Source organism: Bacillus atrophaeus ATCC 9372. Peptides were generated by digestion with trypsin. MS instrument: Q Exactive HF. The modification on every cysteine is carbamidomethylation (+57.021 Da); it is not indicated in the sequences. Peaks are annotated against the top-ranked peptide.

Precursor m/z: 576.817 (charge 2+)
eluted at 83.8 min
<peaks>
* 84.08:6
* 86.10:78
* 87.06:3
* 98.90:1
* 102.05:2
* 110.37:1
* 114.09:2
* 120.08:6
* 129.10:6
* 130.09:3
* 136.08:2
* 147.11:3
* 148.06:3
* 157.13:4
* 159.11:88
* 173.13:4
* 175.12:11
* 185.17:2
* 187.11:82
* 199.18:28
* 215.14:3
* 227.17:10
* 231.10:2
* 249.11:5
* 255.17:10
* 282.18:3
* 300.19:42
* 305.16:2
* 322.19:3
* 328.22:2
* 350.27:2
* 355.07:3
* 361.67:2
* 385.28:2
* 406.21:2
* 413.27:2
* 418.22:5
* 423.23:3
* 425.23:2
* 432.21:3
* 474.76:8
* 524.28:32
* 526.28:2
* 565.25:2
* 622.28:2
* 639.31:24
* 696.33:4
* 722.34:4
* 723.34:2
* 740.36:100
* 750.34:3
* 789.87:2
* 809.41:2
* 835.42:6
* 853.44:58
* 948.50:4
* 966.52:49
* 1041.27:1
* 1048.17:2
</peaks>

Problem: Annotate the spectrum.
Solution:
m/z 175.12: y1 +R
m/z 322.19: y2 +F
m/z 423.23: y3 +T
m/z 524.28: y4 +T
m/z 639.31: y5 +D
m/z 740.36: y6 +T
m/z 853.44: y7 +L
m/z 966.52: y8 +L
m/z 187.11: b2 +SV
m/z 300.19: b3 +L
m/z 413.27: b4 +L
m/z 305.16: y2-NH3
m/z 406.21: y3-NH3
m/z 622.28: y5-NH3
m/z 722.34: y6-H2O
m/z 723.34: y6-NH3
m/z 361.67: y6-H2O^2
m/z 835.42: y7-H2O
m/z 418.22: y7-H2O^2
m/z 948.50: y8-H2O
m/z 474.76: y8-H2O^2
m/z 282.18: b3-H2O
m/z 159.11: a2
m/z 385.28: a4
m/z 199.18: int LL-CO
m/z 215.14: int LT
m/z 227.17: int LL
m/z 328.22: int LLT
m/z 86.10: Imm-L/I
m/z 120.08: Imm-F

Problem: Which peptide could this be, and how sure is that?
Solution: SVLLTDTTFR, probability 99%

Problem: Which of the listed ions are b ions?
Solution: b2, b3 and b4.

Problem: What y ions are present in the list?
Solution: y1, y2, y3, y4, y5, y6, y7 and y8.